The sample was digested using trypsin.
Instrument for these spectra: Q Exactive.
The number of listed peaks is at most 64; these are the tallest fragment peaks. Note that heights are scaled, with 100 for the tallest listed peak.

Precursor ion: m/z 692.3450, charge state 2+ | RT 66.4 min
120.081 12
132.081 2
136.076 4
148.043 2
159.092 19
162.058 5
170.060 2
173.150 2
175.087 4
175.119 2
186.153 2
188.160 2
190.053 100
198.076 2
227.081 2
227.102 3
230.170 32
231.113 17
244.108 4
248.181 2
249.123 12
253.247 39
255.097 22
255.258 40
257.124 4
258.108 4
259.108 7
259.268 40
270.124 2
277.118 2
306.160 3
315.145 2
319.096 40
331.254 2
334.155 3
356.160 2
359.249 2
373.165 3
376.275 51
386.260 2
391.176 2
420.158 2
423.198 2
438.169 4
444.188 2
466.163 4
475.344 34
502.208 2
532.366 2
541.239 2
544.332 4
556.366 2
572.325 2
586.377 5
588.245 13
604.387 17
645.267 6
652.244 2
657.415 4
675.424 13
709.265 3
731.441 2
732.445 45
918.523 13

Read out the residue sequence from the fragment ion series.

The neutral mass of the precursor (m/z 692.3450, 2+) is 1382.675 Da.

y series, read from the C-terminus, starting from water plus a proton (19.018):
y1 376.275: +357.257 = K(+229.16)
y2 475.344: +99.069 = V
y3 604.387: +129.043 = E
y4 675.424: +71.037 = A
y5 732.445: +57.021 = G
y6 918.523: +186.078 = W
From: last y ion; to: whole peptide (MH+); difference: 465.16 = a stretch of undetermined residues

b series | from N-terminus | start H+ (1.007):
b1 190.053: +189.046 = M(+15.99) with the terminal +42.01
b2 319.096: +129.043 = E
b3 466.163: +147.067 = F
b4 652.244: +186.081 = W
b5 709.265: +57.021 = G

Matched peptide: [+42.0106]-M[+15.9949]EFWGAEVK[+229.1629]. Calculated mass: 1382.674 Da.

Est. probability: 99%
Assigned peaks: 376.275 = y1, 475.344 = y2, 604.387 = y3, 675.424 = y4, 732.445 = y5, 918.523 = y6, 190.053 = b1, 319.096 = b2, 466.163 = b3, 652.244 = b4, 709.265 = b5, 359.249 = y1-NH3, 586.377 = y3-H2O, 657.415 = y4-H2O, 255.097 = b2-CH4SO, 588.245 = b4-CH4SO, 645.267 = b5-CH4SO, 162.058 = a1, 438.169 = a3, 244.108 = int. WG, 249.123 = int. EF-CO, 258.108 = int. GAE, 259.108 = int. EF-H2O, 277.118 = int. EF, 306.160 = int. FW-CO, 315.145 = int. WGA, 334.155 = int. FW, 391.176 = int. FWG, 444.188 = int. WGAE, 120.081 = imm F, 159.092 = imm W, 230.170 = cleaved tag